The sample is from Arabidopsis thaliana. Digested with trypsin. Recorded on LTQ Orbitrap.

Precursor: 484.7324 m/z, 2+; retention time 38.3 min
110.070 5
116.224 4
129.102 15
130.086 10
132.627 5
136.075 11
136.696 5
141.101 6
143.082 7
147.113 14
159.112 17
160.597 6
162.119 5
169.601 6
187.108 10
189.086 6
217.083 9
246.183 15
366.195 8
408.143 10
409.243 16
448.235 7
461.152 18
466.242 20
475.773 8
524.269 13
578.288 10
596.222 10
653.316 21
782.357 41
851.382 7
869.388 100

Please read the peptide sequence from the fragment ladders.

The neutral mass calculated from the precursor m/z 484.7324 and charge 2+ is 967.450 Da.

The y series is read from the C-terminus and starts from water plus a proton (19.018):
y1 147.113: +128.095 = K
y2 246.183: +99.070 = V
y3 409.243: +163.060 = Y
y4 524.269: +115.026 = D
y5 653.316: +129.047 = E
y6 782.357: +129.041 = E
y7 869.388: +87.031 = S
Mass difference, last y ion to MH+: 99.07 = V

Result: VSEEDYVK, 967.450 Da (calculated).

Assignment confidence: 0.99
Peak annotations: 129.102 y1-H2O, 130.086 y1-NH3, 136.075 Y immonium, 147.113 y1, 159.112 a2, 187.108 b2, 189.086 int SE-CO, 217.083 int SE, 246.183 y2, 408.143 int EDY, 409.243 y3, 461.152 int SEED, 524.269 y4, 653.316 y5, 782.357 y6, 851.382 y7-H2O, 869.388 y7